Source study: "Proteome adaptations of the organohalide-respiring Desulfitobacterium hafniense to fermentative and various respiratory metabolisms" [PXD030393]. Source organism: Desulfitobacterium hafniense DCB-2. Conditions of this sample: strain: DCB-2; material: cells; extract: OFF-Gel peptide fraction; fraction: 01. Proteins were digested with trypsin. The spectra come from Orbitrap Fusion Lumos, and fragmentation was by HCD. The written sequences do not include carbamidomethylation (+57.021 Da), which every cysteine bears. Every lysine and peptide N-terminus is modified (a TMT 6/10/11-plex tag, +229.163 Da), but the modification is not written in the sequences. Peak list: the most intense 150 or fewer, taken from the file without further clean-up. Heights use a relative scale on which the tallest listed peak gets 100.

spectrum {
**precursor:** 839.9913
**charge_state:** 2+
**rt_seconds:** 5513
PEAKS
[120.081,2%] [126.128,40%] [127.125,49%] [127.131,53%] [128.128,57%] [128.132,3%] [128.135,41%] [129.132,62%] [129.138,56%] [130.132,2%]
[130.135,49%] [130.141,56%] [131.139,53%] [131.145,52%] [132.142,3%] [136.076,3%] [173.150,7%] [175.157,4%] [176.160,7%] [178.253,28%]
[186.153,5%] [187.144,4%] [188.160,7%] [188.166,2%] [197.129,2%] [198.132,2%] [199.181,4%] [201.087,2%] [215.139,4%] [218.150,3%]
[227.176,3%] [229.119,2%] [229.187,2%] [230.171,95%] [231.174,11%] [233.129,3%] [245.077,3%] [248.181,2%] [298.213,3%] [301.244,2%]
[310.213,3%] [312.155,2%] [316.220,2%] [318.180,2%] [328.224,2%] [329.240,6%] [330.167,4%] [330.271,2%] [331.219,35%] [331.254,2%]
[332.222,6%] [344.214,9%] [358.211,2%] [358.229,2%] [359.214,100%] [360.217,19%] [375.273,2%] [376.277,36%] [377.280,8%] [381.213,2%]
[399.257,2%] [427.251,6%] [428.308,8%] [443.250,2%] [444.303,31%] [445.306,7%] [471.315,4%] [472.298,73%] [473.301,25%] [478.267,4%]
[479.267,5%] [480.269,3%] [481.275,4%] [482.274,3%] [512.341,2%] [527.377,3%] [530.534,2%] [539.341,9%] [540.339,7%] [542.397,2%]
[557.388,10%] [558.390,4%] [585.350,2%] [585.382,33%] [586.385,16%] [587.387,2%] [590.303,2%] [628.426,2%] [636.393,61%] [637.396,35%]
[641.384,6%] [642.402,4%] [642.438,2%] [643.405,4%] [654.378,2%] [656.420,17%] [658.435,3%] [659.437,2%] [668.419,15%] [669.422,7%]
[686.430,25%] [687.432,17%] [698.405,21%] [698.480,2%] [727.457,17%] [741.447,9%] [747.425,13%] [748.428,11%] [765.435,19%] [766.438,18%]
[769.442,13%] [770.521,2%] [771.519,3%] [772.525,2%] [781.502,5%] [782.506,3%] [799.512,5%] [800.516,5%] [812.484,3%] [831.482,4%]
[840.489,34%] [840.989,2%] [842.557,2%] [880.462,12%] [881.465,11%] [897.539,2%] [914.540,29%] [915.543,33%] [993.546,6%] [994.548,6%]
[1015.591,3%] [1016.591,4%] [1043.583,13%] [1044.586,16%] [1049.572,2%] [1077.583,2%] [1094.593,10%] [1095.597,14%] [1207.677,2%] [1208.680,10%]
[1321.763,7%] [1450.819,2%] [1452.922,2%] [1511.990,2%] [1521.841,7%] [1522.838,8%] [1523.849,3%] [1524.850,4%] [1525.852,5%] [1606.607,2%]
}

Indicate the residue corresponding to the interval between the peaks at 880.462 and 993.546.
The gap is 113.084, which matches leucine or isoleucine (L/I), residue mass 113.084.

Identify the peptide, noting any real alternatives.
EIITIDEPYK, probability 99%

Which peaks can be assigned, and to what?
376.277 y(1) +K; 539.341 y(2) +Y; 636.393 y(3) +P; 765.435 y(4) +E; 880.462 y(5) +D; 993.546 y(6) +I; 1094.593 y(7) +T; 1207.677 y(8) +I; 359.214 b(1) +E; 472.298 b(2) +I; 585.382 b(3) +I; 686.430 b(4) +T; 799.512 b(5) +I; 914.540 b(6) +D; 1043.583 b(7) +E; 747.425 y(4)-H2O; 668.419 b(4)-H2O; 781.502 b(5)-H2O; 331.219 a(1); 444.303 a(2); 557.388 a(3); 658.435 a(4); 771.519 a(5); 1015.591 a(7); 831.482 prec-NH3^2; 187.144 internal-IT-CO; 197.129 internal-IT-H2O; 199.181 internal-II-CO; 215.139 internal-IT; 227.176 internal-II; 229.119 internal-ID; 245.077 internal-DE; 310.213 internal-IIT-H2O; 312.155 internal-TID-H2O; 328.224 internal-IIT; 330.167 internal-TID; 443.250 internal-ITID; 136.076 Imm-Y; 230.171 intact tag; 126.128 tag reporter; 127.125 tag reporter; 127.131 tag reporter; 128.128 tag reporter; 128.132 tag reporter; 128.135 tag reporter; 129.132 tag reporter; 129.138 tag reporter; 130.132 tag reporter; 130.135 tag reporter; 130.141 tag reporter; 131.139 tag reporter; 131.145 tag reporter; 132.142 tag reporter M+1; 231.174 intact tag M+1; 332.222 a(1) M+1; 360.217 b(1) M+1; 377.280 y(1) M+1; 445.306 a(2) M+1; 473.301 b(2) M+1; 558.390 a(3) M+1; 586.385 b(3) M+1; 587.387 b(3) M+2; 637.396 y(3) M+1; 659.437 a(4) M+1; 669.422 b(4)-H2O M+1; 687.432 b(4) M+1; 748.428 y(4)-H2O M+1; 766.438 y(4) M+1; 772.525 a(5) M+1; 782.506 b(5)-H2O M+1; 881.465 y(5) M+1; 915.543 b(6) M+1; 994.548 y(6) M+1; 1016.591 a(7) M+1; 1044.586 b(7) M+1